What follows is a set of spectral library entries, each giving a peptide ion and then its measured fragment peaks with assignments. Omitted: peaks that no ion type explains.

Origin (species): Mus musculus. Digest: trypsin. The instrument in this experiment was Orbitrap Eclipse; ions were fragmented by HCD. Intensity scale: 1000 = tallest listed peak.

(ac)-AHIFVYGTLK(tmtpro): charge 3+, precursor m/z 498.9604
110.072, 125 "imm(H)" / 120.081, 27 "imm(F)" / 136.076, 260 "imm(Y)" / 221.092, 15 "YG internal"
223.119, 21 "a2" / 233.165, 10 "IF-CO internal" / 251.114, 391 "b2" / 251.150, 12 "HI internal"
261.160, 21 "IF internal" / 282.706, 22 "y2++" / 304.130, 23 "YGT-H2O internal" / 305.215, 75 "intact tag"
322.140, 10 "YGT internal" / 336.203, 54 "a3" / 352.735, 29 "y4-H2O++" / 364.198, 408 "b3"
398.219, 13 "HIF internal" / 451.320, 1000 "y1" / 483.272, 33 "a4" / 493.256, 11 "b4-H2O"
497.288, 17 "HIFV internal" / 511.267, 441 "b4" / 564.404, 207 "y2" / 582.340, 40 "a5"
610.335, 334 "b5" / 665.453, 31 "y3" / 704.463, 58 "y4-H2O" / 722.474, 38 "y4"
773.398, 45 "b6" / 830.420, 50 "b7" / 867.527, 23 "y5-H2O" / 913.456, 34 "b8-H2O"
Certainty: 99%